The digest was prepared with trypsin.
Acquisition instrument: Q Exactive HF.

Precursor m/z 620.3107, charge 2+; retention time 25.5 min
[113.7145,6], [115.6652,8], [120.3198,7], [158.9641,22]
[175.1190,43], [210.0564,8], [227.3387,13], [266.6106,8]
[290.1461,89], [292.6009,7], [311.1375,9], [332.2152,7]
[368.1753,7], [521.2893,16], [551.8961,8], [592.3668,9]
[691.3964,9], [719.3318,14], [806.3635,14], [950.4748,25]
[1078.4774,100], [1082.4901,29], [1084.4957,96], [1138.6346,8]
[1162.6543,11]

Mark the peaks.
175.1190	y1 +R
290.1461	y2 +D
719.3318	y7
806.3635	y8 +S
521.2893	b2 +[TMTpro]-ES
691.3964	b4 +VA
950.4748	b7 +SGD
592.3668	a3

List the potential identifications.
[TMTpro]-ESVASGDDR
Probability correct: 0.99

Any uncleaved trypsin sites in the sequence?
The peptide contains none.

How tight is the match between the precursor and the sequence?
Calc. m/z 620.3105, error +0.4 ppm.

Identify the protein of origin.
Microtubule-associated protein 1B (Map1b, P15205), residues 984 to 992.

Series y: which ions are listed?
y1, y2, y7 and y8.